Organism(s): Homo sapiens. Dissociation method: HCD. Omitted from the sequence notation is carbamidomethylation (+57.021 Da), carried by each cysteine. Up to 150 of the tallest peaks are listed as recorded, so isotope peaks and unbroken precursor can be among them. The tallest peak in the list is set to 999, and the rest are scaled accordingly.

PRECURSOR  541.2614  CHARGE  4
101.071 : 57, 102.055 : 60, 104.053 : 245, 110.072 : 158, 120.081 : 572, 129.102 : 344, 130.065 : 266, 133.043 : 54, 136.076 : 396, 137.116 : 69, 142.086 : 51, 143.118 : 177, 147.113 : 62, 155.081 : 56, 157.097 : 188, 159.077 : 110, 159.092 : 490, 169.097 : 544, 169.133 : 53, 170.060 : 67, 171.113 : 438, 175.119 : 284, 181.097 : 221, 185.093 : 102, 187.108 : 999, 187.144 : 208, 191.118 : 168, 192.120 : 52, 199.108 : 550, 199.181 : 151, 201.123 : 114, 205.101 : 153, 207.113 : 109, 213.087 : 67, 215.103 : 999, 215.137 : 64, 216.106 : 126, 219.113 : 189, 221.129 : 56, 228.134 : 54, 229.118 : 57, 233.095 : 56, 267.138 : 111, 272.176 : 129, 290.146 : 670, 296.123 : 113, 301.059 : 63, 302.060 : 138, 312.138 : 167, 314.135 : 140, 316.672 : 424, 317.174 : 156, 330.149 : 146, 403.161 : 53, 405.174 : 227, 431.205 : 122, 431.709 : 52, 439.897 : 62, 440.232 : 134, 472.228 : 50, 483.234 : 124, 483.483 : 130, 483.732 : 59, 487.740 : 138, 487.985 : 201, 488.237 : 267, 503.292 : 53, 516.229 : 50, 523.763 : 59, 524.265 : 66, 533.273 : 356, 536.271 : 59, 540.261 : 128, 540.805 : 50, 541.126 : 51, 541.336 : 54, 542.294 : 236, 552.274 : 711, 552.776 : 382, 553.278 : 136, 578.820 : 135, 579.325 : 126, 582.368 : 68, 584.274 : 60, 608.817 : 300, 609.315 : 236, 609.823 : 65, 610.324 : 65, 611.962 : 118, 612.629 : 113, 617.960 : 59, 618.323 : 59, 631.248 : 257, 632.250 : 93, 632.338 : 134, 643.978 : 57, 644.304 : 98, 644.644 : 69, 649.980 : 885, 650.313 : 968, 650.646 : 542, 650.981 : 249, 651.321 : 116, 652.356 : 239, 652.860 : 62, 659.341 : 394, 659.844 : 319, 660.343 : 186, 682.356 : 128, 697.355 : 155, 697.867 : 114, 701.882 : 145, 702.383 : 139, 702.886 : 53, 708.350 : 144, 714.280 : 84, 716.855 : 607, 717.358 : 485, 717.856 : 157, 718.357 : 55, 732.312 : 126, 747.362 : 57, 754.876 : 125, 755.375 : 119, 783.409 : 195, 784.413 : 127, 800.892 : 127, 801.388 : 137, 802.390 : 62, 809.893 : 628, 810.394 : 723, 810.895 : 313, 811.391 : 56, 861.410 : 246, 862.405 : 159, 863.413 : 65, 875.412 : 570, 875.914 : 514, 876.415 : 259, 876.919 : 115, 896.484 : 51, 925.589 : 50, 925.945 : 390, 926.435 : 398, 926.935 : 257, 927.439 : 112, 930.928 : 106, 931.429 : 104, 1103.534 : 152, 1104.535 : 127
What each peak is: imm(M) = 104.053 | imm(W) = 159.092 | a2 = 187.108 | b2 = 215.103 | b2 M+1 = 216.106 | y11+++ = 439.897 | y8++ = 488.237 | y9++ = 552.274 | y9++ M+1 = 552.776 | y9++ M+2 = 553.278 | y10++ = 608.817 | y10++ M+1 = 609.315 | int. PTMWD = 631.248 | int. PTMWD M+1 = 632.250 | y16+++ = 649.980 | y16+++ M+1 = 650.313 | y16+++ M+2 = 650.646 | y16+++ M+3 = 650.981 | y11++ = 659.341 | y11++ M+1 = 659.844 | y11++ M+2 = 660.343 | y12-NH3++ = 708.350 | y12++ = 716.855 | y12++ M+1 = 717.358 | y12++ M+2 = 717.856 | y12++ M+3 = 718.357 | y13-H2O++ = 800.892 | y13-NH3++ = 801.388 | y13++ = 809.893 | y13++ M+1 = 810.394 | y13++ M+2 = 810.895 | y13++ M+3 = 811.391 | y14++ = 875.412 | y14++ M+1 = 875.914 | y14++ M+2 = 876.415 | y14++ M+3 = 876.919 | y15++ = 925.945 | y9 = 1103.534 | y9 M+1 = 1104.535
Putative peptide: VDPTMWDTIKN(deam)DVKDDRI
Confidence: highly likely, 90%
PTMs: deamidation on N11 | Formula: C93H148N24O33S | Monoisotopic mass: 2161.0361 Da | Share of listed intensity explained: 48% | Bond coverage: 9 of 17 | From protein: Protein mono-ADP-ribosyltransferase PARP14 (PARP14, Q460N5) | Location: 405-422 | Protein's organism: Homo sapiens | Neutral mass: 2161.016 Da | Stretches of unproven order: V1-D2, N11-I18